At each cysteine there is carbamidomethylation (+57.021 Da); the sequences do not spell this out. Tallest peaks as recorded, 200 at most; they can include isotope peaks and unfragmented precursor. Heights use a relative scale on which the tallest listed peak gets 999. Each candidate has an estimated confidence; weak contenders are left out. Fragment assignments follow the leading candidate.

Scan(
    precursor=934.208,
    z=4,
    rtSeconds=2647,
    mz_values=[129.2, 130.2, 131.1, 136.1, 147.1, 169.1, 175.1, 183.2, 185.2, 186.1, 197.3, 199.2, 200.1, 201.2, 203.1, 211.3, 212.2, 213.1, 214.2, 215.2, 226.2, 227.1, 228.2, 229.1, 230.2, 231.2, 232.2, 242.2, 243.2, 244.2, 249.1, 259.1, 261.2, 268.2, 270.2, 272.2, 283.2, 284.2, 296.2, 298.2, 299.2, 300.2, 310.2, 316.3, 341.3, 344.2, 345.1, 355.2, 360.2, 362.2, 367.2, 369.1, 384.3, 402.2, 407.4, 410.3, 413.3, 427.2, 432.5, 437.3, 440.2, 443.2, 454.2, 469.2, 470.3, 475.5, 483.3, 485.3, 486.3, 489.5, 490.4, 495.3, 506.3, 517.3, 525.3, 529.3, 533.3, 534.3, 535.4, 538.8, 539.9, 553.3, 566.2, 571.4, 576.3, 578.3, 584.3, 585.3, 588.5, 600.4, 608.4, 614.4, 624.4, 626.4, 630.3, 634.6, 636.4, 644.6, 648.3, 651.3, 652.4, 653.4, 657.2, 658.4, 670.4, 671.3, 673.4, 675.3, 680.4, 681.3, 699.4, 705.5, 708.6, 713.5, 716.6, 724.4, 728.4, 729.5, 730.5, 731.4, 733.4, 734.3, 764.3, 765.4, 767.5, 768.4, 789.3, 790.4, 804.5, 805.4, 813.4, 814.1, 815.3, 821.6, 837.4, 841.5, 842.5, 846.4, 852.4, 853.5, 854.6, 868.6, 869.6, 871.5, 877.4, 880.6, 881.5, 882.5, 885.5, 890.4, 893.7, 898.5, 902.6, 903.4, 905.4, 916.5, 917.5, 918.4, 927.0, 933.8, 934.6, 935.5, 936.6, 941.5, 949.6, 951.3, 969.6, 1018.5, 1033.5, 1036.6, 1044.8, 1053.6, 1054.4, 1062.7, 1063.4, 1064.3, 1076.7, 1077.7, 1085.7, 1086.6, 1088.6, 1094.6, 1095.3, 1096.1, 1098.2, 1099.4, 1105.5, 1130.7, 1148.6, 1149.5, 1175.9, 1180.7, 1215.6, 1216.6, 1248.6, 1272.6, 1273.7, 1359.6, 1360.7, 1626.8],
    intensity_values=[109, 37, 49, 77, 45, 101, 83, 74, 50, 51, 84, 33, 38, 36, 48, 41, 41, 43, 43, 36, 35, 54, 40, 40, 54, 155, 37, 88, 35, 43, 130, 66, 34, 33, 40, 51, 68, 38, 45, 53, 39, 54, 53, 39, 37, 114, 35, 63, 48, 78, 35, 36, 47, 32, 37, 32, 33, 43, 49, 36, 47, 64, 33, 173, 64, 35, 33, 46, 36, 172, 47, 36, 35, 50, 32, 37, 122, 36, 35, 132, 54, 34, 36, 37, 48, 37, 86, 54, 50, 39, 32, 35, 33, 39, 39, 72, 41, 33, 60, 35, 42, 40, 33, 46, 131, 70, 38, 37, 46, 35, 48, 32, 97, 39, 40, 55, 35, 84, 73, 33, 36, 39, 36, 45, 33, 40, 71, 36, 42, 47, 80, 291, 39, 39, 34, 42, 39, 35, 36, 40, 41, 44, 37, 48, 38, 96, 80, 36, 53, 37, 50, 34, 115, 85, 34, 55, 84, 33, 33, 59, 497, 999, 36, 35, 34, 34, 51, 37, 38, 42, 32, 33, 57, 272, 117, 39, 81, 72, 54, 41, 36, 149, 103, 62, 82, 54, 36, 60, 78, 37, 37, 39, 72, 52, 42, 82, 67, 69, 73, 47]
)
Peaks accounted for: 175.1 = y1; 272.2 = y2; 533.3 = y5; 648.3 = y6; 1033.5 = y9; 1094.6 = y19²⁺; 1180.7 = y21²⁺; 231.2 = b2; 344.2 = b3; 443.2 = b4; 571.4 = b5; 670.4 = b6; 767.5 = b7; 880.6 = b8; 489.5 = b9²⁺; 1076.7 = b10; 538.8 = b10²⁺; 1175.9 = b11; 402.2 = y3-NH3; 630.3 = y6-H2O; 213.1 = b2-H2O; 652.4 = b6-H2O; 203.1 = a2; 534.3 = y5 13C; 671.3 = b6 13C
First choice: TELVKVPLPVVAQTAPEQQEENNADNRDN[Deamidated]GGM[Oxidation]PR [leaning, 75%]; else TELVKVPLPVVAQTAPEQQEENNADNR[Deamidated]DNGGM[Oxidation]PR [doubtful, 20%]
Localization is not certain.
Organism: Escherichia coli; Measured neutral mass: 3732.803 Da

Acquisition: The sample was taken from Escherichia coli. Sample conditions: material: cell pellet; medium: Mueller-Hinton II broth; time: overnight culture. The peptides result from digestion with trypsin. These are HCD spectra acquired on Orbitrap Fusion Lumos. MS2 resolution: low (0.5 m/z tolerance).